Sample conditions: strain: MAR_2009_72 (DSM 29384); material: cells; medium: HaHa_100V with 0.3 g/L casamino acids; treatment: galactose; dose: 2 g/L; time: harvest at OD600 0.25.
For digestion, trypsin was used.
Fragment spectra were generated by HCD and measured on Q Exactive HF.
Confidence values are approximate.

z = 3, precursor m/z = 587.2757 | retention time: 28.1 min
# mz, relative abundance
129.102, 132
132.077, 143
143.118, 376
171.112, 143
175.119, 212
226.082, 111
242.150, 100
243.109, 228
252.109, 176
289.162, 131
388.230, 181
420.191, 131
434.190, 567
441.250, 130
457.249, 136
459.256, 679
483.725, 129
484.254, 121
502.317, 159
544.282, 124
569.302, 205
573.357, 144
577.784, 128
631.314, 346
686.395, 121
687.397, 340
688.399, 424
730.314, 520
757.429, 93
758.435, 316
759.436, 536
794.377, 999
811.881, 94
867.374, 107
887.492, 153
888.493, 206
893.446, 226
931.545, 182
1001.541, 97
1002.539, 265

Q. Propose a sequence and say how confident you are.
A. HNYSIDHVYSSPANR (secure)

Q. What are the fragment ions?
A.
175.119: y1
289.162: y2
457.249: y4
544.282: y5
631.314: y6
794.377: y7
893.446: y8
811.881: y14^2+
252.109: b2
730.314: b6
867.374: b7
434.190: b7^2+
483.725: b8^2+

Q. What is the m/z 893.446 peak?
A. m/z 893.446 is due to y8, that is, the last 8 residues (VYSSPANR), charge 1+.

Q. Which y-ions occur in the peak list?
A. y1, y2, y4, y5, y6, y7, y8 and y14.

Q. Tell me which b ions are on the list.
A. b2, b6, b7 and b8.

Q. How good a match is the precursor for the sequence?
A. Error -1.2 ppm vs. calculated m/z 587.2764.